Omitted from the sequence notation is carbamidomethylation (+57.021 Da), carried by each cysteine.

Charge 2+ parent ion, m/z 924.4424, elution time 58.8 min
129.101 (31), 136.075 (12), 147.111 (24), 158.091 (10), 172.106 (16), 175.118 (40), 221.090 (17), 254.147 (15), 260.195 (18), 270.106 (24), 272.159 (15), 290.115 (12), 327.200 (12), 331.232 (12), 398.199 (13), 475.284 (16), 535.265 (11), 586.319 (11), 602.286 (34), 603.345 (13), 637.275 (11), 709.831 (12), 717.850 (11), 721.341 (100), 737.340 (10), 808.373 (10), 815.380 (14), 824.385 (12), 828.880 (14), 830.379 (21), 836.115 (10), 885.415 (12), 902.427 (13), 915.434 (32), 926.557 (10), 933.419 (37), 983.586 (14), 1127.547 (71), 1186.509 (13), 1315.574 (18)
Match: ITGMIENRPDWCLSR [99%]
Monoisotopic mass: 1846.8818 Da; Intensity explained: 52%; Bonds covered: 6 of 14; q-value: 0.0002; From protein: Isoleucine--tRNA ligase (ileS, A0A0K2G8W7); Protein positions: 463-477; Precursor neutral mass: 1846.870 Da; Order not fixed by the main ion series: I1-G3, M4-E6, N7-R8, P9-D10, C12-S14
Fragment ions:
- y1-NH3, 158.091
- y1, 175.118
- b3-H2O, 254.147
- b3, 272.159
- int TGM, 290.115
- y4, 535.265
- y9++, 602.286
- y5, 721.341
- y13-H2O++, 808.373
- b14-NH3++, 828.880
- precursor-H2O++, 915.434
- y7, 933.419
- b10, 1127.547
- y10-NH3, 1315.574

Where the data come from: Taxon: Nitrospira moscoviensis. Experimental condition: run type: fraction series; strain: M-1; genome: NZ_CP011801.1; material: cells; medium: NOB mineral salts medium with nitrite; setting: membrane bioreactor, steady state; extract: soluble protein fraction, high pH reversed-phase fractionated; fraction: high pH fraction 6. Protease for the digest: trypsin. For these measurements the instrument was Q Exactive.